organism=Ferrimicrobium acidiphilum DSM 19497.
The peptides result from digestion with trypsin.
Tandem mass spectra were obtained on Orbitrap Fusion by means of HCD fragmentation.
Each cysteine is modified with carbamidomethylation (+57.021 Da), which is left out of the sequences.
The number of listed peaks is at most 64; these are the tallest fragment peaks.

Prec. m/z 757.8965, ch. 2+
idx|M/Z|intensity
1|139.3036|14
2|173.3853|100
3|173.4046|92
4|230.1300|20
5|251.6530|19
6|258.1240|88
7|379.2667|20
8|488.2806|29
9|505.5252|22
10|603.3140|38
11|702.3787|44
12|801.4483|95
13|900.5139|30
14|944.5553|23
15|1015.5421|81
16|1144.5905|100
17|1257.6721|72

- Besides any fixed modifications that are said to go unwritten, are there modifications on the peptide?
  None.

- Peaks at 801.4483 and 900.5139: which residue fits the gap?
  The peaks are 99.0656 apart, matching valine (V) with residue mass 99.0684.

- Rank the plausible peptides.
  AWIEDVVVDAELR
Chance of being right: 99%

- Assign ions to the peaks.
  488.2806 [y4], 603.3140 [y5], 702.3787 [y6], 801.4483 [y7], 900.5139 [y8], 1015.5421 [y9], 1144.5905 [y10], 1257.6721 [y11], 258.1240 [b2], 230.1300 [a2]